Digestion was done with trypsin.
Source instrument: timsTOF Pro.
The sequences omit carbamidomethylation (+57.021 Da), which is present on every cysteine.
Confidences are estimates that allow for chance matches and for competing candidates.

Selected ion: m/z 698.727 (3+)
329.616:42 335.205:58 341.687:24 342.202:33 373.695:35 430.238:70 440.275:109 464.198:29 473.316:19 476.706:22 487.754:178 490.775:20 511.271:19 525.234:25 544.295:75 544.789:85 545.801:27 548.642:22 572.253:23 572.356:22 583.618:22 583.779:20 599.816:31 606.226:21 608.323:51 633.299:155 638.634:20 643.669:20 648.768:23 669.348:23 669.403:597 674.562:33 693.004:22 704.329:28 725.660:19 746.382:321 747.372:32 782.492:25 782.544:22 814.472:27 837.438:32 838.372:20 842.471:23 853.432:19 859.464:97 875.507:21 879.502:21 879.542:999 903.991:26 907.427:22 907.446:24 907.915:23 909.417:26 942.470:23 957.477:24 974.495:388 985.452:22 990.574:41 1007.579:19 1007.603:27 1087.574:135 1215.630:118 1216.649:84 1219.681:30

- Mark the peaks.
  572.356 = y5; 669.403 = y6 +P; 335.205 = y6++; 782.492 = y7 +L; 879.542 = y8 +P; 440.275 = y8++; 1007.603 = y9 +Q; 633.299 = b6; 746.382 = b7 +L; 373.695 = b7++; 859.464 = b8 +L; 430.238 = b8++; 974.495 = b9 +D; 487.754 = b9++; 1087.574 = b10 +L; 544.295 = b10++; 1215.630 = b11 +Q; 608.323 = b11++; 903.991 = b17++; 990.574 = y9-NH3; 599.816 = b11-NH3++; 342.202 = internal LLD; 669.348 = internal PTELLD

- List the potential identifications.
  1. HPAPTELLDLQPLPVNALR - 99%